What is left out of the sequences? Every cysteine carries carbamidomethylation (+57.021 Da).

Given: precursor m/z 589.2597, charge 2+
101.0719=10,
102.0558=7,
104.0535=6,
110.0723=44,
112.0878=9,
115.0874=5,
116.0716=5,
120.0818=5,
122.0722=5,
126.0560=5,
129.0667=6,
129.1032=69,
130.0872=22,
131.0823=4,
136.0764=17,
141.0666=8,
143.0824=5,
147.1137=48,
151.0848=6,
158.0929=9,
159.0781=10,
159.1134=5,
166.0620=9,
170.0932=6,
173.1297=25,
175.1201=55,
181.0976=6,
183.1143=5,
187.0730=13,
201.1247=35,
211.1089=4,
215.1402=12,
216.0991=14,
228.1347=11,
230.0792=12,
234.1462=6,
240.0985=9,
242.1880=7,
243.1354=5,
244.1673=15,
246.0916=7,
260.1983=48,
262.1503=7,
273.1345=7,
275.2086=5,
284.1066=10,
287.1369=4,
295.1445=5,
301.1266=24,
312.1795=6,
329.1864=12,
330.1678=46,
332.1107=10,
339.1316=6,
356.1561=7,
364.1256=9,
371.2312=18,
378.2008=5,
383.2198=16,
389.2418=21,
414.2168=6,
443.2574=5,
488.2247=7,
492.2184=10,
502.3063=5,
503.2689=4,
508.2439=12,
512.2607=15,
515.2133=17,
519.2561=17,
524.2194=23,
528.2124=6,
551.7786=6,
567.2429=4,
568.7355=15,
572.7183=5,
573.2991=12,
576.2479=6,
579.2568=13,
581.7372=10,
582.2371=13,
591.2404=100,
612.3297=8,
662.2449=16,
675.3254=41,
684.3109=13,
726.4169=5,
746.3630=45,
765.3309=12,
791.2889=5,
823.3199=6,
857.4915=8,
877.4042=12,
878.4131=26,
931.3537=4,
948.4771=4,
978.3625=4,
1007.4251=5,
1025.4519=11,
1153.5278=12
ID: ADNMAYEAHR
Assignment confidence: 99%
Other possibilities: nothing close
Modified residues: none | Monoisotopic mass: 1176.4982 Da | Species: Candida albicans | Measured neutral mass: 1176.505 Da
Assignments: y1 175.1201, y6 746.3630, H immonium 110.0723, y5 675.3254, Y immonium 136.0764, y3 383.2198, y4 512.2607, b2 187.0730, y7 877.4042, a2 159.0781, R-NH3 immonium 112.0878, y1-NH3 158.0929, E immonium 102.0558, y2 312.1795, M immonium 104.0535
Likely also present: YHIEEEGSSK [z=2] - y1 147.1137, y2 234.1462, y4 378.2008, b3 414.2168, y7 765.3309, y8 878.4131

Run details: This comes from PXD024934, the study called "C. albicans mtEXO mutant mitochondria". Derived from Candida albicans. Cleavage enzyme: trypsin. The measurements used LTQ Orbitrap Elite as the mass spectrometer and HCD for fragmentation.